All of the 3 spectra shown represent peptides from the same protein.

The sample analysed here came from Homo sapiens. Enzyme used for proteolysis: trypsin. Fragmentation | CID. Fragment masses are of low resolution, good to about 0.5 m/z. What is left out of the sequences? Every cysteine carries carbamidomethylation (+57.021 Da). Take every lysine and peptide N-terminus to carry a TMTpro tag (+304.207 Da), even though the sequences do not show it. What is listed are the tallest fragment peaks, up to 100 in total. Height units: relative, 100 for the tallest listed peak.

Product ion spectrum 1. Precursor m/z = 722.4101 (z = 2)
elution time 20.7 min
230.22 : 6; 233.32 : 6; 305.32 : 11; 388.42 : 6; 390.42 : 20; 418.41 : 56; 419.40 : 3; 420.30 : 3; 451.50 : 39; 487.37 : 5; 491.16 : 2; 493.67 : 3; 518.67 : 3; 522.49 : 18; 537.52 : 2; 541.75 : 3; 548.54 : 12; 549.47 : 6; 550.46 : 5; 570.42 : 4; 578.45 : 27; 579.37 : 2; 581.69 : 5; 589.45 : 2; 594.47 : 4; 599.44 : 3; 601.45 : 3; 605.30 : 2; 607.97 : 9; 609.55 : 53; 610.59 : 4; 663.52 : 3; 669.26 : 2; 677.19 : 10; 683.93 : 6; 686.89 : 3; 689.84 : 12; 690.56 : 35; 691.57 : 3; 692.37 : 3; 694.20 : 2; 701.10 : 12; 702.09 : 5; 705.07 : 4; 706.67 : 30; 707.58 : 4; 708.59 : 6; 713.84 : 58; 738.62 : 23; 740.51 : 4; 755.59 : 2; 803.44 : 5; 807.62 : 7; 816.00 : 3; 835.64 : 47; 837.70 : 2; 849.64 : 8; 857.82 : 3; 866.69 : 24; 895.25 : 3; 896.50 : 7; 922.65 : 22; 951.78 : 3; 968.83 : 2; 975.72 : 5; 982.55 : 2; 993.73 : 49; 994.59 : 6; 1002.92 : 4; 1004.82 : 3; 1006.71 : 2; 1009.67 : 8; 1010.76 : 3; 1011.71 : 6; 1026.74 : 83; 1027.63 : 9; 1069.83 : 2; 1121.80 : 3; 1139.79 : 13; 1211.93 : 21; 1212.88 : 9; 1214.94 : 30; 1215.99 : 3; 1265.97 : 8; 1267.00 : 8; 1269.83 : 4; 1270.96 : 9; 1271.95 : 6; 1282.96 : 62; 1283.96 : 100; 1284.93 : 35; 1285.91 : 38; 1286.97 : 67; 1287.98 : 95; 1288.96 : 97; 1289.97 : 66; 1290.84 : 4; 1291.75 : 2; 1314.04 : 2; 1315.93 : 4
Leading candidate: LCQESAK
P(correct): 99%
Identified fragments:
ion	m/z
a1	390.42
b1	418.41
b1 13C	419.40
y1	451.50
y2	522.49
b2	578.45
b2 13C	579.37
y3	609.55
y3 13C	610.59
b3	706.67
b3 13C	707.58
parent-H2O++	713.84
y4	738.62
a4	807.62
b4	835.64
y5-NH3	849.64
y5	866.69
b5	922.65
b6-H2O	975.72
b6	993.73
b6 13C	994.59
y6-NH3	1009.67
y6-NH3 13C	1010.76
y6	1026.74
y6 13C	1027.63

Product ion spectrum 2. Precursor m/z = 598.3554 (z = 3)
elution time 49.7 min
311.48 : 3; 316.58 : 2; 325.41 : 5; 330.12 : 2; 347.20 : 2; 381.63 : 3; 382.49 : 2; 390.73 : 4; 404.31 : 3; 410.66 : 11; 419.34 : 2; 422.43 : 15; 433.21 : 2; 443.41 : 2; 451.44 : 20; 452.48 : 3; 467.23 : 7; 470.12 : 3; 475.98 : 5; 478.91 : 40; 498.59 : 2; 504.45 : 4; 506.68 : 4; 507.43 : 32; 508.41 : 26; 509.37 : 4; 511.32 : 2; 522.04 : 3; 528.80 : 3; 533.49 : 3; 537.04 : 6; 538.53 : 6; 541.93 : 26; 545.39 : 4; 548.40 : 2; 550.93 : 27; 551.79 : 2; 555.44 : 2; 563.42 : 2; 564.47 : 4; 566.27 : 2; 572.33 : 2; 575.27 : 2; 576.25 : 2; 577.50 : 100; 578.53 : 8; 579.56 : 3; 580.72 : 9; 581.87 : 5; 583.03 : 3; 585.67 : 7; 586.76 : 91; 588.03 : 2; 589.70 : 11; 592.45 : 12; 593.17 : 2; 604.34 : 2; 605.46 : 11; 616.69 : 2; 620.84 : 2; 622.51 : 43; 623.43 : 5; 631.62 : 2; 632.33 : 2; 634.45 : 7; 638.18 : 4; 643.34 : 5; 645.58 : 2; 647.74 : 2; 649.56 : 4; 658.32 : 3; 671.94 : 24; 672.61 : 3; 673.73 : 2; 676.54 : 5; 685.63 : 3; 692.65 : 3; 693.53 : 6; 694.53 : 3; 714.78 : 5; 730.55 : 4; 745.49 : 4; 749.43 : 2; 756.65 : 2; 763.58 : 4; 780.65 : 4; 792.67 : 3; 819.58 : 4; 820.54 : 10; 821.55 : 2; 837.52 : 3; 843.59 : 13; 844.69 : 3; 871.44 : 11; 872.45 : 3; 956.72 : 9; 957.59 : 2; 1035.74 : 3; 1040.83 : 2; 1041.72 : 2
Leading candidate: QAPEILGSANGK
P(correct): 99%
Identified fragments:
ion	m/z
b5++	422.43
y1	451.44
y1 13C	452.48
b6++	478.91
b2	504.45
b7++	507.43
y2	508.41
y2 13C	509.37
b8-H2O++	541.93
b8++	550.93
b9-H2O++	577.50
b9++	586.76
parent-H2O+++	592.45
y3-NH3	605.46
y3	622.51
y3 13C	623.43
b11++ or y11-H2O++	671.94
y4	693.53
y4 13C	694.53
b4	730.55
y6-NH3	820.54
y6-NH3 13C	821.55
y6	837.52
b5	843.59
b5 13C	844.69
b6	956.72
b6 13C	957.59

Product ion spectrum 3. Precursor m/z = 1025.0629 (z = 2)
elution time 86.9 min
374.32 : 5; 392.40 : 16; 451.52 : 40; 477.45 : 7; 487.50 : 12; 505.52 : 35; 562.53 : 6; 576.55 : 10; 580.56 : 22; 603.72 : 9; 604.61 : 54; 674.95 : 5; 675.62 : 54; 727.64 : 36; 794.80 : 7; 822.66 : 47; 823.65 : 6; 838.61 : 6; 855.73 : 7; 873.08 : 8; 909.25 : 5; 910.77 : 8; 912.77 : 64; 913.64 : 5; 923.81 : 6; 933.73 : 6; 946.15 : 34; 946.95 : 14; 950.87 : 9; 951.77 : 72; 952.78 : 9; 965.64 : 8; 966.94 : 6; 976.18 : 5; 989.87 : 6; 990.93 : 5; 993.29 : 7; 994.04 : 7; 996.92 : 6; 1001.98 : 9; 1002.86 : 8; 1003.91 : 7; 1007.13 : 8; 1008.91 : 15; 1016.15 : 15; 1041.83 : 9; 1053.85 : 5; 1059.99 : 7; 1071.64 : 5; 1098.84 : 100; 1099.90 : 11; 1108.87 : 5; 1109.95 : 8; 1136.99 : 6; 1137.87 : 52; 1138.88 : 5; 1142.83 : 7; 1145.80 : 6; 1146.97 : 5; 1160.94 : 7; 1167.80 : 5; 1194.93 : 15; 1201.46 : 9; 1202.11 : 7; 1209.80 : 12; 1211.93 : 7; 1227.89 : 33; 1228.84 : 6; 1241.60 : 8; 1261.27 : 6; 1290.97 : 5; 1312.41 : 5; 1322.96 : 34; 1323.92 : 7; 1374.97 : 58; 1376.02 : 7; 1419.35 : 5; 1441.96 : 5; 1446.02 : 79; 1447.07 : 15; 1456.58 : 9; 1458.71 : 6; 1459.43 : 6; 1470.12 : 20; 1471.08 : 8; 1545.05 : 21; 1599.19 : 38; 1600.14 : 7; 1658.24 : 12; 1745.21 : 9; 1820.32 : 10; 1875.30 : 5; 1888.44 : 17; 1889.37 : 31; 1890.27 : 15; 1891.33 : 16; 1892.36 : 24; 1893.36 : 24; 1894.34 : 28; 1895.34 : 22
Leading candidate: SLVAFEGEGQFEK
P(correct): 99%
Identified fragments:
ion	m/z
b1	392.40
y1	451.52
b2-H2O	487.50
b2	505.52
y2-H2O	562.53
a3	576.55
y2	580.56
b3	604.61
b4	675.62
y3	727.64
a5	794.80
b5	822.66
b5 13C	823.65
y4	855.73
y5	912.77
y5 13C	913.64
a6	923.81
b6-H2O	933.73
b6	951.77
b6 13C	952.78
b7	1008.91
parent-H2O++	1016.15
y6	1041.83
y7	1098.84
y7 13C	1099.90
b8	1137.87
b8 13C	1138.88
b9	1194.93
y8-H2O	1209.80
y8	1227.89
y8 13C	1228.84
b10	1322.96
b10 13C	1323.92
y9	1374.97
y9 13C	1376.02
y10	1446.02
y10 13C	1447.07
b11	1470.12
b11 13C	1471.08
y11	1545.05
b12	1599.19
b12 13C	1600.14
y12	1658.24

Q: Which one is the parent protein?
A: Histone-lysine N-methyltransferase NSD2 (NSD2, O96028).

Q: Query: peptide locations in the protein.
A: QAPEILGSANGK (23-34), SLVAFEGEGQFEK (280-292), LCQESAK (293-299).

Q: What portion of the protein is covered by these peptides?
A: 2% of the protein: 32 of 1365 residues.